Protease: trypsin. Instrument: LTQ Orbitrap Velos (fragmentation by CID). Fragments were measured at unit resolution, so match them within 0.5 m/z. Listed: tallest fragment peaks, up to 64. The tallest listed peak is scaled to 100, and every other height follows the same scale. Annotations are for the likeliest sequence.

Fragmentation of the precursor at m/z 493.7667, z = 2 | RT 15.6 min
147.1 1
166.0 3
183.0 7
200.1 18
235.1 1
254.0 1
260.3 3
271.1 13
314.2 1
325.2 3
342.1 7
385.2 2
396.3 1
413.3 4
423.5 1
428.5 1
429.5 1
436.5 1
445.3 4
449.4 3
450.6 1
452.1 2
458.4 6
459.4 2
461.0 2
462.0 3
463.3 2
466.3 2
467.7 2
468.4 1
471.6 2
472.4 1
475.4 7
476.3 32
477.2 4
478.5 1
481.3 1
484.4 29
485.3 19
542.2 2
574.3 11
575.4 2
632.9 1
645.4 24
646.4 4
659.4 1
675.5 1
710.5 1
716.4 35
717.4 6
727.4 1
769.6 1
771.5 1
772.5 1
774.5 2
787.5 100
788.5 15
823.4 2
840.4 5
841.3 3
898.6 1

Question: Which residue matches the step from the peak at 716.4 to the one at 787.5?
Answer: A difference of 71.1 is observed; it matches alanine (A), residue mass 71.0.

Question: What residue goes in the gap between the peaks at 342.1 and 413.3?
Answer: Delta = 71.2; match: alanine (A) (residue mass 71.0).

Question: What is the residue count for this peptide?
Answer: 10 amino acid residues.

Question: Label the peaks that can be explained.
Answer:
ion	m/z
b2-NH3	183.0
b2	200.1
y2	260.3
b3	271.1
b4-NH3	325.2
b4	342.1
b5	413.3
y4	445.3
y9-H2O++	449.4
y9++	458.4
b6	542.2
y5	574.3
y5 isotope	575.4
y6	645.4
y6 isotope	646.4
y7	716.4
y7 isotope	717.4
y8	787.5
y8 isotope	788.5
b9-NH3	823.4
b9	840.4
b9 isotope	841.3

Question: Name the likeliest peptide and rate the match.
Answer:
- AQAAAENAIK, 0.99

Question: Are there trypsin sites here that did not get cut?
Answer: No missed cleavages.

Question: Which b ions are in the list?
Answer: b2, b3, b4, b5, b6 and b9.

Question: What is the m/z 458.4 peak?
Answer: m/z 458.4: y9++, the last 9 residues (QAAAENAIK), charge 2+.

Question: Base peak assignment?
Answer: m/z: 787.5 | Ion: y8 | Description: the last 8 residues (AAAENAIK), charge 1+